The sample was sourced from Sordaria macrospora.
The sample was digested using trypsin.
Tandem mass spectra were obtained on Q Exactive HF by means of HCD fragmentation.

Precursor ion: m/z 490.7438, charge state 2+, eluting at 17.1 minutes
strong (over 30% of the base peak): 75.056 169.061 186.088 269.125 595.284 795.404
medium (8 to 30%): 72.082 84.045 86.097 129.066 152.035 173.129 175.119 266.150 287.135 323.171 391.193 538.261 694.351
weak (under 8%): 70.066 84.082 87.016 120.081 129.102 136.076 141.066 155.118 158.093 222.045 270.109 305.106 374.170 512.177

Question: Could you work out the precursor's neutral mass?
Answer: Taking the proton mass 1.00728 off the m/z and then multiplying by 2 gives 979.473 Da.

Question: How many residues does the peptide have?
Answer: 9 residues in total.

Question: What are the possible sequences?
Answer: {"GQTVGFSER": "99%"}

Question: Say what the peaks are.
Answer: 72.082 -> imm(V); 84.045 -> imm(E-H2O); 120.081 -> imm(F); 158.093 -> a2+; 169.061 -> b2-NH3+; 175.119 -> y1+; 186.088 -> b2+; 269.125 -> b3-H2O+; 270.109 -> b3-NH3+; 287.135 -> b3+; 374.170 -> y3-NH3+; 391.193 -> y3+; 538.261 -> y4+; 595.284 -> y5+; 694.351 -> y6+; 795.404 -> y7+

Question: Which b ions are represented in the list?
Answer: b2 and b3.